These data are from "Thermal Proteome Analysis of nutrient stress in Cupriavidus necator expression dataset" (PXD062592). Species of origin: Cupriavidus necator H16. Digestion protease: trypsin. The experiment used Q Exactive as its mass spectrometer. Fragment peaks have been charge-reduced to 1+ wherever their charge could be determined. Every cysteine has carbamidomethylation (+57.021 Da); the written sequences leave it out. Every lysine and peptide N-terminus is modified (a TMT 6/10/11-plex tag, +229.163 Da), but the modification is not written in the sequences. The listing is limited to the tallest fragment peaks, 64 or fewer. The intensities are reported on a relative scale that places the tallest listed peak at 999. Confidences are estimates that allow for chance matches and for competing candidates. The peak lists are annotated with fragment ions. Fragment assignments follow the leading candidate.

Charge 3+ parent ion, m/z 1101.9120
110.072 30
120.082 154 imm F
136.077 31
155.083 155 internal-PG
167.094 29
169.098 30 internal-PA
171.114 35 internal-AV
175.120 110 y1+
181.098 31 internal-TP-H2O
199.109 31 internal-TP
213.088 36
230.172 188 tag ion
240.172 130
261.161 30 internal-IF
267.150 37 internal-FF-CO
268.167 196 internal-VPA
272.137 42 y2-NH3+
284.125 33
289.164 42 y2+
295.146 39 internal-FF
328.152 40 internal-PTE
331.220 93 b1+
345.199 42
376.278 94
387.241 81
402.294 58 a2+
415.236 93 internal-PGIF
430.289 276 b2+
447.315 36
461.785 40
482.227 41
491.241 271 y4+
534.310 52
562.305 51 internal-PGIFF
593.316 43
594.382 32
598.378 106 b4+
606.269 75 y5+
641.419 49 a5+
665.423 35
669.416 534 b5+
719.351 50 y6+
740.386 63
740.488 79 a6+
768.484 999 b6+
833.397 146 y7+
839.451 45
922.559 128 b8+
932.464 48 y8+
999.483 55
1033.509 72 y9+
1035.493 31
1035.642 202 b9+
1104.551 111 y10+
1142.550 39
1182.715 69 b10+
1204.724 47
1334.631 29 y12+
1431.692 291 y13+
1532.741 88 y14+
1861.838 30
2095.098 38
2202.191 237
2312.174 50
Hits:
1) TVPAAVPGIFFLSGGQTPTEATVNLDAMNR 99%
Modifications: only the fixed ones
Chemical formula: C144[13C]4H236N37[15N]O45S
Theoretical neutral mass: 3302.7172 Da
Precursor error: -0.9 ppm
Bonds covered: 20 of 29
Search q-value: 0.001
Protein: Probable fructose-bisphosphate aldolase class 1 (fbaB, Q0K4J5)
Species: Cupriavidus necator
Observed mass: 3302.714 Da
Stretches of unproven order: P3-A4, P7-G8, F11-Q16, T19-E20, A27-M28